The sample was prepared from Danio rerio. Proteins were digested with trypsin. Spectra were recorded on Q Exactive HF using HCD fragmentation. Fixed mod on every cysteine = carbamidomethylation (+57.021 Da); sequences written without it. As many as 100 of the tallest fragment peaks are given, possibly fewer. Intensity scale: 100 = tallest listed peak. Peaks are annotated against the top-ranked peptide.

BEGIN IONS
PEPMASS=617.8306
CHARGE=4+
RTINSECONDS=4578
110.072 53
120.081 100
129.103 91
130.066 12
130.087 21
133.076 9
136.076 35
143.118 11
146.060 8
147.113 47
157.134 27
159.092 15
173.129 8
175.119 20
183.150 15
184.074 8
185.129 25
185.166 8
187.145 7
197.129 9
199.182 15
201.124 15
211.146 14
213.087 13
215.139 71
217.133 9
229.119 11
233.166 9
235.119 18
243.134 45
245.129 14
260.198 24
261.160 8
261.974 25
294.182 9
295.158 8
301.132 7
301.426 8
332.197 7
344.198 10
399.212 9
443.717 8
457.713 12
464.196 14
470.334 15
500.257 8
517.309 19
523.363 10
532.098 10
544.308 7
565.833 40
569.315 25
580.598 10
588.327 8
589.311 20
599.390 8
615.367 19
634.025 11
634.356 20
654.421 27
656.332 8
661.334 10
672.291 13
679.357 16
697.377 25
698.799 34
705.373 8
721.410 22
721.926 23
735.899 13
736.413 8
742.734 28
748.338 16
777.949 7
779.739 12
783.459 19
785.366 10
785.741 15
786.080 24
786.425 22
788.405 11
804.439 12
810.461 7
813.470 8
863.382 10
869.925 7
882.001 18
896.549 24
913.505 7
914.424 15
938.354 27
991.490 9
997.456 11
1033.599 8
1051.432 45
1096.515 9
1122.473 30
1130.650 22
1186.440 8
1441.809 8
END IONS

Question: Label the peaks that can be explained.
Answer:
| m/z | ion |
|---|---|
| 147.113 | y1 |
| 260.198 | y2 |
| 187.145 | y3^2+ |
| 470.334 | y4 |
| 654.421 | y6 |
| 783.459 | y7 |
| 896.549 | y8 |
| 1033.599 | y9 |
| 517.309 | y9^2+ |
| 1130.650 | y10 |
| 565.833 | y10^2+ |
| 615.367 | y11^2+ |
| 1441.809 | y13 |
| 721.410 | y13^2+ |
| 777.949 | y14^2+ |
| 813.470 | y15^2+ |
| 882.001 | y16^2+ |
| 588.327 | y16^3+ |
| 634.025 | y17^3+ |
| 742.734 | y19^3+ |
| 785.741 | y20^3+ |
| 243.134 | b2 |
| 914.424 | b7 |
| 457.713 | b7^2+ |
| 129.103 | y1-18 |
| 130.087 | y1-17 |
| 215.139 | a2 |
| 464.196 | int(YYH) |
| 661.334 | int(PHLEPS) |
| 110.072 | Imm-H |
| 136.076 | Imm-Y |
| 634.356 | y17^3+ isotope |
| 786.080 | y20^3+ isotope |

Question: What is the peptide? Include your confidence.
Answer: {"LEYYHHALPDVPHLEPSPLLK": 0.99}

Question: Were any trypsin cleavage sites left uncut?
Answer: No.

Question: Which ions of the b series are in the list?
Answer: b2 and b7.